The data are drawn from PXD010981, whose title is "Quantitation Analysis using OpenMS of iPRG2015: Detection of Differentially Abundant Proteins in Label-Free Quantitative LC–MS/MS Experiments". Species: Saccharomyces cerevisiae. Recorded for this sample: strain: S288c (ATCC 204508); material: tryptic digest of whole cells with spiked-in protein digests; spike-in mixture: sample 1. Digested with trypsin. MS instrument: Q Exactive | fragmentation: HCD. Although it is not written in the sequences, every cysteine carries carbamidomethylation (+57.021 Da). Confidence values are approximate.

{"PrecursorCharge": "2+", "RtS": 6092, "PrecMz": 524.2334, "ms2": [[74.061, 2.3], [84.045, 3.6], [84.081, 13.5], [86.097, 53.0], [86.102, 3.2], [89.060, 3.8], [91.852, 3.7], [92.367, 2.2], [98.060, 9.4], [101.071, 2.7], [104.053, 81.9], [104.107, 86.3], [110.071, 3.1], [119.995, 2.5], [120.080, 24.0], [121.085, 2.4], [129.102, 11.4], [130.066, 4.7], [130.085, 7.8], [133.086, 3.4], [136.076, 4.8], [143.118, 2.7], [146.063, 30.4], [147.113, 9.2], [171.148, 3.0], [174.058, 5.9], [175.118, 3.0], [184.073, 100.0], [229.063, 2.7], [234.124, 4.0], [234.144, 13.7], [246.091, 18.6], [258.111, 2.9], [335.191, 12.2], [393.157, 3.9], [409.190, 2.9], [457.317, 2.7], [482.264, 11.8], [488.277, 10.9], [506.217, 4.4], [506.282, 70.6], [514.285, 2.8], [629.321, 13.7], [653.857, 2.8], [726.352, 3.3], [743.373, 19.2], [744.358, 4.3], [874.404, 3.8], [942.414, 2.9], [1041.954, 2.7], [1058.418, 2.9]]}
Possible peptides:
  [Acetyl]-MMNFFTSK: 99%
Mass error: -4.1 ppm | Bond coverage: 7 of 7 | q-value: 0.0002 | Taxon: Saccharomyces cerevisiae
Peak annotations: 74.061 -> Imm-T, 84.081 -> Imm-K-NH3, 104.053 -> Imm-M, 120.080 -> Imm-F, 121.085 -> Imm-F M+1, 129.102 -> y1-H2O, 130.085 -> y1-NH3, 146.063 -> a1, 147.113 -> y1, 174.058 -> b1, 234.144 -> y2, 335.191 -> y3, 393.157 -> int MNF, 409.190 -> int NFF, 482.264 -> y4, 629.321 -> y5, 726.352 -> y6-NH3, 743.373 -> y6, 874.404 -> y7